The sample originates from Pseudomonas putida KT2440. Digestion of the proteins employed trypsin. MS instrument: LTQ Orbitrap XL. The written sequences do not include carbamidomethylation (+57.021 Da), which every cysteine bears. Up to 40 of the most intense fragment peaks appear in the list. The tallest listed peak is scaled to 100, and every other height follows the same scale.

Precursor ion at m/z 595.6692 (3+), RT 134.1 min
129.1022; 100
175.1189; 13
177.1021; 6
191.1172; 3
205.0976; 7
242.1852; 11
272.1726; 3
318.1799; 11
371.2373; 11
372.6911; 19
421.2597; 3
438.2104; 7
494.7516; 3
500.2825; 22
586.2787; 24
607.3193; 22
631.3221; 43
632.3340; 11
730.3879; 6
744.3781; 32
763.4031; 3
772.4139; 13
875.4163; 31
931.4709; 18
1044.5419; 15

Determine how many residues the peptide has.
It contains 15 residues.

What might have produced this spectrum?
LKEELKLSNVMEVPR
Chance of being right: 98%
Other contenders: none found

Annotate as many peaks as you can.
y1 (175.1189) | y2 (272.1726) | y3 (371.2373) | y4 (500.2825) | y5 (631.3221) | y6 (730.3879) | y8 (931.4709) | y9 (1044.5419) | y13²⁺ (772.4139) | b2 (242.1852) | y13-H2O²⁺ (763.4031)

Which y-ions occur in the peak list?
y1, y2, y3, y4, y5, y6, y8, y9 and y13.

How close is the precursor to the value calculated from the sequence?
theoretical_mz=595.6695; error=-0.5 ppm.